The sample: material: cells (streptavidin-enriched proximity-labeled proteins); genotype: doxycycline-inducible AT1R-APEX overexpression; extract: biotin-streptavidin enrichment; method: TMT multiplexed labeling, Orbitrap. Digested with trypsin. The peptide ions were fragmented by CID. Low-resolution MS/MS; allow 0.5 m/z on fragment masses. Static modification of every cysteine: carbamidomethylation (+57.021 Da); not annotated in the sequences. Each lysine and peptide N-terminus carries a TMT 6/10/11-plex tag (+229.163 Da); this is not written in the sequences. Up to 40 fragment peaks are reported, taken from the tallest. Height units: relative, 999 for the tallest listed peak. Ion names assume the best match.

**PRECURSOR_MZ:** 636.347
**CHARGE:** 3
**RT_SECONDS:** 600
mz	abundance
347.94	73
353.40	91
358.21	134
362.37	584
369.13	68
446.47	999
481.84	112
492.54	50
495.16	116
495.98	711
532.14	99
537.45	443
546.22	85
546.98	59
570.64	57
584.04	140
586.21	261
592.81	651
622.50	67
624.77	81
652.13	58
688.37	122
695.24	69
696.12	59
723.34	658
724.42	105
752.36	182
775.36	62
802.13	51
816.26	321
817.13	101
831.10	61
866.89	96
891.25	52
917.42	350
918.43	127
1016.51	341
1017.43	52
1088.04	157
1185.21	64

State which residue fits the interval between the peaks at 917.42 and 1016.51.
A difference of 99.09 is observed; it matches valine (V), residue mass 99.07.

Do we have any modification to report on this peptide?
Modifications to report: none.

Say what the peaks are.
532.14 y4+ | 816.26 y7+ +GNL | 917.42 y8+ +T | 1016.51 y9+ +V | 592.81 y11++ +PA | 775.36 y14++ +VEH | 358.21 b1+ +Q | 586.21 b3+ +VE | 723.34 b4+ +H | 362.37 b4++ | 891.25 b6+ +PA | 446.47 b6++ | 495.98 b7++ +V | 546.22 b8++ +T | 688.37 b11++ +GNL | 752.36 b12++ +Q | 866.89 b14++ +TQ | 584.04 y11-H2O++ | 537.45 b8-H2O++ | 724.42 b4+ isotope | 817.13 y7+ isotope | 918.43 y8+ isotope | 1017.43 y9+ isotope

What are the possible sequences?
QVEHPAVTGNLQTQR
Estimated probability: 0.99
Could also be: nothing close

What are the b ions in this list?
b1, b3, b4, b6, b7, b8, b11, b12 and b14.

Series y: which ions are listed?
y4, y7, y8, y9, y11 and y14.

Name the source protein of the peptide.
Cell adhesion molecule 1 (CADM1, Q9BY67), residues 221 to 235.